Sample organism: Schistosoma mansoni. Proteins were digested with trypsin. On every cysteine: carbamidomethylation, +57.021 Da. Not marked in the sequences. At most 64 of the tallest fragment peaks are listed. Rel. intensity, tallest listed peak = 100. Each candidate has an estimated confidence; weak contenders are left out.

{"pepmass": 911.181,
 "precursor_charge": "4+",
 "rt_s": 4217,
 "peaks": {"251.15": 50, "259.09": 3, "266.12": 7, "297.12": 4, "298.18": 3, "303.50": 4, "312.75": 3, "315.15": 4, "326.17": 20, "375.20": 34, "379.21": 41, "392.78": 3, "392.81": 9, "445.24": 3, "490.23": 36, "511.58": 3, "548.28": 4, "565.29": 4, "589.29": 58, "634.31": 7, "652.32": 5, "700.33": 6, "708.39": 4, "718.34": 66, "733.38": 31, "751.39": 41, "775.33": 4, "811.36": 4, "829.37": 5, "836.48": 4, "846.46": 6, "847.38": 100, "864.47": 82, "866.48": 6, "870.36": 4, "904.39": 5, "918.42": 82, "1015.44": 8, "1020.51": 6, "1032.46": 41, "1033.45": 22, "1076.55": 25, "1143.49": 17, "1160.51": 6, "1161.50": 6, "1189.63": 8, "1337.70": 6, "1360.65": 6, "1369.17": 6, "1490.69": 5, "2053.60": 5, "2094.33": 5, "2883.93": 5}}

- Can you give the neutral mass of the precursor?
  That works out to 3640.695 Da: (m/z − 1.00728) × 4.

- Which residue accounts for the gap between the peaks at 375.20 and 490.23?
  They sit 115.03 apart, and that matches aspartate (D) (residue mass 115.03).

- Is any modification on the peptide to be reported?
  The answer is no.

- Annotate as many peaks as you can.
  y3+ +EAR = 375.20, y4+ +D = 490.23, y5+ +V = 589.29, y6+ +E = 718.34, y7+ +E = 847.38, y8+ +A = 918.42, y9+ +N = 1032.46, y10+ +Q = 1160.51, y17++ = 1015.44, b2+ +LH = 251.15, b3+ +Q = 379.21, b4+ +W = 565.29, b5+ +S = 652.32, b6+ +V = 751.39, b7+ +L = 864.47, b9+ +PD = 1076.55, b10+ +L = 1189.63, y6-H2O+ = 700.33, y7-H2O+ = 829.37, y10-NH3+ = 1143.49, b5-H2O+ = 634.31, b6-H2O+ = 733.38, b7-H2O+ = 846.46, a7+ = 836.48, int. EE = 259.09, int. HQ = 266.12, int. QW = 315.15, int. LPD = 326.17, int. LYRD = 548.28

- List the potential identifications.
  {"LHQWSVLPDLFLYRDPNEEEQNAEEVDEAR": "99%"}

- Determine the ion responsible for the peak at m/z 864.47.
  Assignment for m/z 864.47: b7+, i.e. the first 7 residues (LHQWSVL), charge 1+.

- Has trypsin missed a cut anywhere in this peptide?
  Number missed: 1, directly after R14.

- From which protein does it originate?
  Small ribosomal subunit protein uS2 (A0A3Q0KTS6), residues 192 to 221.

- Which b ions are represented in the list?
  b2, b3, b4, b5, b6, b7, b9 and b10.